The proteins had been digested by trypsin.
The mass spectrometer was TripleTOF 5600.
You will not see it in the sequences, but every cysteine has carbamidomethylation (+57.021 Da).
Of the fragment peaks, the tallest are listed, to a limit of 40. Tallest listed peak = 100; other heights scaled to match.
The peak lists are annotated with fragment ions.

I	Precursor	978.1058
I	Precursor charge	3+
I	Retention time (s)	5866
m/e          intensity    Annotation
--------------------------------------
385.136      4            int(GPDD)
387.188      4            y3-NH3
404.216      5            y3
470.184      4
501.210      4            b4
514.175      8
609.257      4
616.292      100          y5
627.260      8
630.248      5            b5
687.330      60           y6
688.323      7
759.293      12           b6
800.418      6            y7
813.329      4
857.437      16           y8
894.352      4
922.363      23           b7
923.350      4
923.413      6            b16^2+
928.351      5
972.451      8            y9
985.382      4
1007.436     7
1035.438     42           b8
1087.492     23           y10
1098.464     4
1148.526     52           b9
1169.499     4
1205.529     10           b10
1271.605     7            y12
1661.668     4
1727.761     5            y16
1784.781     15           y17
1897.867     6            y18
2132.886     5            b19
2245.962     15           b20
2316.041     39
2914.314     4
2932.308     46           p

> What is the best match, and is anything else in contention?
DTHFEEYIIGPDDELADDGLAPDQEK
Assignment confidence: 99%